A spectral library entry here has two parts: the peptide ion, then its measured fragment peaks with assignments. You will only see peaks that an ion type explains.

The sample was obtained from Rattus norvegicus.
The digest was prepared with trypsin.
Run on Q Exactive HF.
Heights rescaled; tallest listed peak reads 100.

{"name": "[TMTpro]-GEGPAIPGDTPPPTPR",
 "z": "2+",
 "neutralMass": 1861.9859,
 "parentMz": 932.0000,
 "mass": [255.145, 272.172, 305.214, 362.236, 463.284, 491.278, 548.300, 550.298, 567.324, 645.355, 647.351, 664.378, 688.395, 716.390, 765.425, 801.479, 829.473, 880.451, 937.474, 1017.499, 1034.526, 1098.575, 1147.610, 1199.622, 1218.649, 1315.700, 1372.722, 1501.765, 1862.991],
 "abundance": [1, 2, 2, 3, 2, 8, 5, 2, 2, 1, 4, 15, 4, 18, 38, 8, 30, 1, 1, 3, 37, 9, 4, 4, 1, 6, 12, 2, 100],
 "assignment": ["y(2)-NH3", "y(2)", "tag ion", "b(1)", "a(2)", "b(2)", "b(3)", "y(5)-NH3", "y(5)", "b(4)", "y(6)-NH3", "y(6)", "a(5)", "b(5)", "y(7)", "a(6)", "b(6)", "y(8)", "y(9)", "y(10)-NH3", "y(10)", "b(9)", "y(11)", "b(10)", "y(12)", "y(13)", "y(14)", "y(15)", "precursor"]}
Est. probability: 0.99